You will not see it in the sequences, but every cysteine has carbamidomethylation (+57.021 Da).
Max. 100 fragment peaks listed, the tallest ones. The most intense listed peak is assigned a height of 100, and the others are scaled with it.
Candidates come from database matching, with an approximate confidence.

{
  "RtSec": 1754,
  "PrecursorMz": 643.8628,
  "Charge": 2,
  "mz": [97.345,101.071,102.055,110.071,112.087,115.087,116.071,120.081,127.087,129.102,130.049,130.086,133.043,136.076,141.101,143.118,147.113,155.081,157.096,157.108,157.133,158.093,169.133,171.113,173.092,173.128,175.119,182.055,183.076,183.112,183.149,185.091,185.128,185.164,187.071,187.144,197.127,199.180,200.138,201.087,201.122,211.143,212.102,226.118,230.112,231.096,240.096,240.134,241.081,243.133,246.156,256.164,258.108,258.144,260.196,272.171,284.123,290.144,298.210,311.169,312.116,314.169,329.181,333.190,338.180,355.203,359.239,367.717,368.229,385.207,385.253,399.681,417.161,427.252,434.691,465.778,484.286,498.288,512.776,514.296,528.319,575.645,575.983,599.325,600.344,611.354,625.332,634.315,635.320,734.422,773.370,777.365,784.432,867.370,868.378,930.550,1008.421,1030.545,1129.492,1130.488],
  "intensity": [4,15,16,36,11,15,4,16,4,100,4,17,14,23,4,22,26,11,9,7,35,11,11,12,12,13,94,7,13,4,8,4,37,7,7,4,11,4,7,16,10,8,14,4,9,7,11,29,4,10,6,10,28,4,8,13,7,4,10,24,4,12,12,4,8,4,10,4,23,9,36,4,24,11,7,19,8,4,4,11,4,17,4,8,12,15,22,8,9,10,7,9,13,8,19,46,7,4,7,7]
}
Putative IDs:
1. EAGVPVHISHLK (firm)
Formula: C58H95N17O16
Calculated mass: 1285.7143 Da
Share of listed intensity explained: 29%
Cleavages seen: 7 of 11
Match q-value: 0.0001
Peaks accounted for: a1 at 102.055 | imm H at 110.071 | y1-18 at 129.102 | y1-17 at 130.086 | y1 at 147.113 | a2 at 173.092 | b2-18 at 183.076 | b2 at 201.087 | a3 at 230.112 | b3-18 at 240.096 | b3 at 258.108 | y2 at 260.196 | internal HIS at 338.180 | y6^2 at 367.717 | y8^2 at 465.778 | y4 at 484.286 | y6 at 734.422 | y8 at 930.550

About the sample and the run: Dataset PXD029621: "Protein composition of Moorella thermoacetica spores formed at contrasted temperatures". Species sampled: Moorella thermoacetica ATCC 39073. Sample conditions: strain: ATCC 39073; material: spores; treatment: sporulation at 55 °C; medium: meat liver agar; extract: total spore protein extract. Proteins were subjected to digestion with trypsin. Acquisition details: instrument Exactive Plus, fragmentation HCD.